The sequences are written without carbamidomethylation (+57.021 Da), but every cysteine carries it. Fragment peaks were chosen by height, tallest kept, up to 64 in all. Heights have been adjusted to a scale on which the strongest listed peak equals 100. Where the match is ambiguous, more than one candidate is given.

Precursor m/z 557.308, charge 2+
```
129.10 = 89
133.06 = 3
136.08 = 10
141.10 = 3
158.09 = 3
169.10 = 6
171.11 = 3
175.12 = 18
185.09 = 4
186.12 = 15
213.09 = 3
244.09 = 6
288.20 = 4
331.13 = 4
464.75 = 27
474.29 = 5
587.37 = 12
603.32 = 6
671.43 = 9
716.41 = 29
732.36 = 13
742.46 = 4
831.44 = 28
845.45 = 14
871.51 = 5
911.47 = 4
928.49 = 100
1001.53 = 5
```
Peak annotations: 175.12 y1+; 288.20 y2+; 474.29 y3+; 587.37 y4+; 716.41 y5+; 831.44 y6+; 928.49 y7+; 464.75 y7++; 186.12 b2+; 158.09 y1-NH3+; 911.47 y7-NH3+; 169.10 b2-NH3+; 185.09 int PD-CO; 213.09 int PD
Peptide call: GKPDELWIR [almost certain]
PTMs: none
Calculated mass: 1112.5978 Da
Explained intensity: 60%
Bond coverage: 7 of 8
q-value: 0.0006
Order not shown by the fragments: G1-K2

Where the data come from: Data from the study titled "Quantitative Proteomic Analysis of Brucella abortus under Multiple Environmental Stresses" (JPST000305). The sample is from Brucella abortus. Sample details: strain: 104-M; material: cells. Digestion: trypsin. Instrument of acquisition: Q Exactive.